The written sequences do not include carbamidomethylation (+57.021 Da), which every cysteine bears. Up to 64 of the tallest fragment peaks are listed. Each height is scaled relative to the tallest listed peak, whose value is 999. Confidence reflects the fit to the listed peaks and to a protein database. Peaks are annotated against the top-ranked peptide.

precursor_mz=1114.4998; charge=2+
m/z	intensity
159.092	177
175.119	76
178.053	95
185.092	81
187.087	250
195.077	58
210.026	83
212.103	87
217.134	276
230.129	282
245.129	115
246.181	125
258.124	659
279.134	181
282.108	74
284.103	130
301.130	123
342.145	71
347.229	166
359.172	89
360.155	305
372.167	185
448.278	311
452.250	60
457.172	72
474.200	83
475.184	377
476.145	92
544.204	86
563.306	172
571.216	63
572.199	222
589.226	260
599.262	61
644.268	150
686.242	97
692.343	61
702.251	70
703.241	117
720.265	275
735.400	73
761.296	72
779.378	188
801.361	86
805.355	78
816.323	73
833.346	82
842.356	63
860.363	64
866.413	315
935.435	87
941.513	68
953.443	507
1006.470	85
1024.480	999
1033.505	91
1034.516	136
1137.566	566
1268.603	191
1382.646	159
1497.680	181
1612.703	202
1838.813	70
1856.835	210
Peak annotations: y2 +VK 246.181 | y3 +T 347.229 | y4 +T 448.278 | y5 +D 563.306 | y6 +E 692.343 | y7 +S 779.378 | y8 +S 866.413 | y9 +S 953.443 | y10 +A 1024.480 | y11 +I 1137.566 | y12 +M 1268.603 | y13 +N 1382.646 | y14 +D 1497.680 | y15 +D 1612.703 | y17 +PF 1856.835 | b2 +AW 258.124 | b3 +N 372.167 | y9-H2O 935.435 | y10-H2O 1006.470 | y17-H2O 1838.813 | b5-NH3 599.262 | a2 230.129 | internal NP 212.103 | internal PF-CO 217.134 | internal PF 245.129 | internal WN 301.130 | internal NPF 359.172 | internal PFD 360.155 | internal NPFD 474.200 | internal PFDD 475.184 | internal DDNM 476.145 | internal PFDDN 589.226 | internal PFDDNM 720.265 | Imm-W 159.092
Proposed peptide: AWNPFDDNMIASSSEDTTVK (confidence 99%)
Precursor error: +5.0 ppm | Explained intensity: 73%

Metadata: Sample details: organism: Montipora capitata; material: coral tissue and skeletal matrix. Proteins were digested with trypsin. Fragmentation was carried out by HCD, with Q Exactive as the instrument.